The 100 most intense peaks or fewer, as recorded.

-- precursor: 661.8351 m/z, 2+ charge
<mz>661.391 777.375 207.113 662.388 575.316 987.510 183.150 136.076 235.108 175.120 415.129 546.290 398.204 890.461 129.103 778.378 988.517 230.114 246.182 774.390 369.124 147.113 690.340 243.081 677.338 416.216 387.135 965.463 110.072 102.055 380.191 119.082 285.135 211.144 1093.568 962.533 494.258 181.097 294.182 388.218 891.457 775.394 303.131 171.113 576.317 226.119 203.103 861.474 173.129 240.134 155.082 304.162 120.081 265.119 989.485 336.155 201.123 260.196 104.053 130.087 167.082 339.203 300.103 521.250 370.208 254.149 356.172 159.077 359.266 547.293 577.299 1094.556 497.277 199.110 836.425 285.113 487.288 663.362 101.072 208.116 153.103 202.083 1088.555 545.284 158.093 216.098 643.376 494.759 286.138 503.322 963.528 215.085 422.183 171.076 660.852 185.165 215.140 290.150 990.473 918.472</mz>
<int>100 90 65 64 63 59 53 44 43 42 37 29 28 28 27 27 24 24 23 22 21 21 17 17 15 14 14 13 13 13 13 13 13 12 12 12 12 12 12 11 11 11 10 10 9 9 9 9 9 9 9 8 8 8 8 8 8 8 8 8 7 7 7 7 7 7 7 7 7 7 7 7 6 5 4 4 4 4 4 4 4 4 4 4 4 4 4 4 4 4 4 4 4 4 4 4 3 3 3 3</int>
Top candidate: AYTPISDGTLER
Probability correct: 99%
Alternatives: n/a
Chemical formula: C57H91N15O21; Error: +3.2 ppm; Backbone bonds with an ion: 8 of 11; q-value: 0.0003; Protein match: Nitrate reductase [NADPH] (nit-3, P08619); Species: Neurospora crassa; Neutral mass: 1321.656 Da; Order not shown by the fragments: A1-Y2, G8-L10
Fragment matches: imm(E) at 102.055, imm(Y) at 136.076, y1-NH3 at 158.093, int GT at 159.077, int IS-CO at 173.129, y1 at 175.120, int PI-CO at 183.150, int IS at 201.123, a2 at 207.113, a2 13C at 208.116, int PI at 211.144, int TL at 215.140, b2 at 235.108, int YT at 265.119, y2 at 304.162, b3 at 336.155, y7-H2O^2 at 380.191, y9^2 at 494.258, y9^2 13C at 494.759, b5 at 546.290, b5 13C at 547.293, y5 at 575.316, y5 13C at 576.317, y6 at 690.340, y7 at 777.375, y7 13C at 778.378, y8 at 890.461, y8 13C at 891.457, y9 at 987.510, y9 13C at 988.517, y10 at 1088.555

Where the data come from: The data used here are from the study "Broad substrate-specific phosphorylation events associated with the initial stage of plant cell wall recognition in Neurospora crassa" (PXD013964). In terms of species, the sample is from Neurospora crassa. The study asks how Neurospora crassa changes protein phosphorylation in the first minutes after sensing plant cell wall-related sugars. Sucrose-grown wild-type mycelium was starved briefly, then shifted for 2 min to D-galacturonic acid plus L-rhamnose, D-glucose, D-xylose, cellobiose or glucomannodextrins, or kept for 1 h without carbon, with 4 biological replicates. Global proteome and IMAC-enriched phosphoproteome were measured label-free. Experimental condition: strain: FGSC 2489; genotype: wild type; medium: Vogel's salts, pre-grown on 2% sucrose; treatment: cellobiose; dose: 0.5%; time: 2 minute. Cleaved with trypsin. Spectrometer: Q Exactive.